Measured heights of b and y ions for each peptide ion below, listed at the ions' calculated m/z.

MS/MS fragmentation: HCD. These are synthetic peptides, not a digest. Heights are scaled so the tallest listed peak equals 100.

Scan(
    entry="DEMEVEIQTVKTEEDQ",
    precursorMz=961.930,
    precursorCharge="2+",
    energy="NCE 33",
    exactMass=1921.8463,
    mz=[147.0764, 245.0768, 262.1034, 376.1173, 391.1460, 505.1599, 604.2283, 621.2362, 733.2709, 749.3312, 848.3996, 949.4473, 1077.5059, 1190.5900, 1319.6326, 1403.6722],
    intensity=[65, 100, 91, 22, 3, 40, 13, 3, 11, 34, 7, 13, 7, 6, 5, 4],
    ion=["y1", "b2", "y2", "b3", "y3", "b4", "b5", "y5", "b6", "y6", "y7", "y8", "y9", "y10", "y11", "b12"]
)

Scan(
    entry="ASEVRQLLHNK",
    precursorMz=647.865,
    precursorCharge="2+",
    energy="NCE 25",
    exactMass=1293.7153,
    mz=[147.1128, 261.1557, 288.1190, 398.2146, 504.3091, 511.2987, 517.7907, 543.2885, 568.8304, 574.8122, 612.3464, 624.3828, 671.3471, 752.4413, 784.4312, 897.5153, 908.5425, 1034.5741],
    intensity=[9, 64, 4, 42, 47, 13, 40, 4, 4, 100, 7, 2, 4, 2, 18, 64, 2, 60],
    ion=["y1", "y2", "b3", "y3", "y8++", "y4", "b9++", "b5", "y9++", "b10++", "y10++", "y5", "b6", "y6", "b7", "b8", "y7", "b9"]
)

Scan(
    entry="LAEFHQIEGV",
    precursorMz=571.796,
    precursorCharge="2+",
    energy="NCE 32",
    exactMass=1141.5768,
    mz=[118.0863, 175.1077, 185.1284, 304.1503, 314.1711, 363.6821, 461.2395, 545.2930, 598.2984, 682.3519, 726.3569, 829.4203, 839.4410, 958.4629, 968.4836, 1025.5051, 1029.5000],
    intensity=[54, 81, 48, 8, 8, 17, 4, 3, 29, 16, 100, 11, 51, 20, 43, 16, 23],
    ion=["y1", "y2", "b2", "y3", "b3", "b6++", "b4", "y5", "b5", "y6", "b6", "y7", "b7", "y8", "b8", "b9", "y9"]
)

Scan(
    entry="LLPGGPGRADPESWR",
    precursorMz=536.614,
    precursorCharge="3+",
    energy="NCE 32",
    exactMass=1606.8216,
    mz=[175.1190, 227.1754, 337.6665, 448.2303, 577.2729, 585.7861, 614.2969, 642.8076, 674.3256, 691.3340],
    intensity=[3, 8, 3, 5, 2, 7, 20, 75, 52, 100],
    ion=["y1", "b2", "y5++", "y3", "y4", "y10++", "y11++", "y12++", "y5", "y13++"]
)

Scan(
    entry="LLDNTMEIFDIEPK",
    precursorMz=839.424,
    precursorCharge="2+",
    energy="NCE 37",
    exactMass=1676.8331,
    mz=[147.1128, 227.1754, 244.1656, 342.2024, 373.2082, 486.2922, 557.2930, 601.3192, 748.3876, 817.3760, 861.4716, 990.5142, 1121.5547, 1222.6024, 1451.6722],
    intensity=[16, 18, 100, 10, 9, 17, 5, 10, 21, 4, 13, 16, 10, 3, 6],
    ion=["y1", "b2", "y2", "b3", "y3", "y4", "b5", "y5", "y6", "b7", "y7", "y8", "y9", "y10", "y12"]
)

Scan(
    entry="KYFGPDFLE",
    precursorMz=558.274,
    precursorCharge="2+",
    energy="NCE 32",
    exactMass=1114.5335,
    mz=[148.0604, 261.1445, 292.1656, 354.6712, 408.2129, 428.2054, 439.2340, 496.2554, 620.2926, 677.3141, 708.3351, 855.4036, 968.4876],
    intensity=[79, 28, 5, 2, 2, 2, 13, 6, 5, 11, 64, 100, 25],
    ion=["y1", "y2", "b2", "b6++", "y3", "b7++", "b3", "b4", "y5", "y6", "b6", "b7", "b8"]
)

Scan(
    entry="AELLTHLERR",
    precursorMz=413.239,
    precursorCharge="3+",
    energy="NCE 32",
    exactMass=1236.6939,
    mz=[166.1137, 175.1190, 201.0870, 287.1770, 331.2201, 355.7065, 406.2303, 460.2627, 462.7723, 519.3143, 532.2984, 573.3467, 583.8356, 710.4056, 907.4883],
    intensity=[2, 30, 33, 2, 14, 19, 48, 6, 59, 100, 1, 6, 27, 6, 2],
    ion=["y2++", "y1", "b2", "y4++", "y2", "y5++", "y6++", "y3", "y7++", "y8++", "b9++", "y4", "y9++", "y5", "b8"]
)

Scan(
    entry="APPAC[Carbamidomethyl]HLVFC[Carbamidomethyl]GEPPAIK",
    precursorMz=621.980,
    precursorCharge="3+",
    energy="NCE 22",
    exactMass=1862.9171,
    mz=[169.0972, 374.1840, 423.7182, 436.2207, 497.2524, 509.7549, 525.3395, 577.2677, 670.2997, 711.4036, 764.3760, 799.8945, 846.4291, 848.4209, 871.4342, 993.4975, 1018.5026],
    intensity=[16, 2, 6, 3, 3, 7, 7, 5, 6, 6, 1, 2, 5, 100, 4, 1, 6],
    ion=["b2", "b7++", "b8++", "y8++", "b9++", "y9++", "y5", "b10++", "b12++", "y7", "y13++", "y14++", "b8", "y15++", "y8", "b9", "y9"]
)

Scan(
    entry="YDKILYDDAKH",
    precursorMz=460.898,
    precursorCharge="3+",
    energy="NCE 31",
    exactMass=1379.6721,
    mz=[156.0768, 178.1080, 235.6215, 279.0975, 284.1717, 293.1350, 355.2088, 374.6667, 407.1925, 431.2087, 456.2291, 470.2358, 487.7507, 520.2766, 551.7982, 585.2627, 609.3117, 633.3607, 748.3260, 861.4101, 974.4942],
    intensity=[100, 19, 11, 22, 15, 13, 24, 19, 18, 7, 4, 24, 7, 41, 22, 67, 34, 43, 40, 29, 13],
    ion=["y1", "y3++", "y4++", "b2", "y2", "y5++", "y3", "y6++", "b3", "y7++", "b7++", "y4", "y8++", "b4", "y9++", "y5", "y10++", "b5", "y6", "y7", "y8"]
)

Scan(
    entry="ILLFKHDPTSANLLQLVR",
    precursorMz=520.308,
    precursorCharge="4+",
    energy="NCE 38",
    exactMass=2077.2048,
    mz=[175.1190, 227.1754, 274.1874, 340.2595, 387.2714, 515.3300, 576.8242, 612.3428, 628.4141, 669.3643, 725.9062, 741.4981, 867.5087, 1337.7212],
    intensity=[26, 33, 11, 6, 30, 100, 2, 4, 20, 18, 2, 2, 7, 3],
    ion=["y1", "b2", "y2", "b3", "y3", "y4", "b10++", "b11++", "y5", "b12++", "b13++", "y6", "b7", "b12"]
)

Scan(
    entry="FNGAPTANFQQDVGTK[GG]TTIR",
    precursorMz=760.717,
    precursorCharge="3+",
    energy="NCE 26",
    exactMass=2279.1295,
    mz=[175.1190, 262.1186, 288.2030, 319.1401, 389.2507, 390.1772, 445.7563, 490.2984, 495.2906, 659.3148, 732.4363, 754.3968, 811.4183, 833.4839, 846.9368, 890.5054, 897.4607, 945.9871, 981.5056, 989.5738, 1010.0164, 1067.0378, 1104.6007, 1232.6593, 1360.7179, 1507.7864],
    intensity=[3, 10, 1, 23, 2, 10, 2, 4, 3, 2, 3, 4, 4, 3, 4, 18, 3, 100, 3, 5, 11, 1, 7, 5, 3, 2],
    ion=["y1", "b2", "y2", "b3", "y3", "b4", "y7++", "y4", "y8++", "b7", "y5", "y12++", "y13++", "y6", "y14++", "y7", "y15++", "y16++", "y17++", "y8", "y18++", "y19++", "y9", "y10", "y11", "y12"]
)

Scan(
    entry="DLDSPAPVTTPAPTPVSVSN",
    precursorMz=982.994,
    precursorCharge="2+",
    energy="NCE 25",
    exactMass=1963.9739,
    mz=[133.0608, 220.0928, 229.1183, 319.1612, 344.1452, 406.1932, 431.1772, 528.2300, 599.2672, 602.3144, 696.3199, 795.3883, 800.4149, 871.4520, 896.4360, 968.5048, 997.4836, 1069.5524, 1165.5735, 1170.6001, 1363.6740, 1366.7213, 1559.7952],
    intensity=[12, 94, 9, 15, 16, 32, 33, 8, 66, 72, 7, 49, 40, 6, 35, 100, 66, 40, 25, 23, 28, 21, 4],
    ion=["y1", "y2", "b2", "y3", "b3", "y4", "b4", "b5", "b6", "y6", "b7", "b8", "y8", "y9", "b9", "y10", "b10", "y11", "b12", "y12", "b14", "y14", "b16"]
)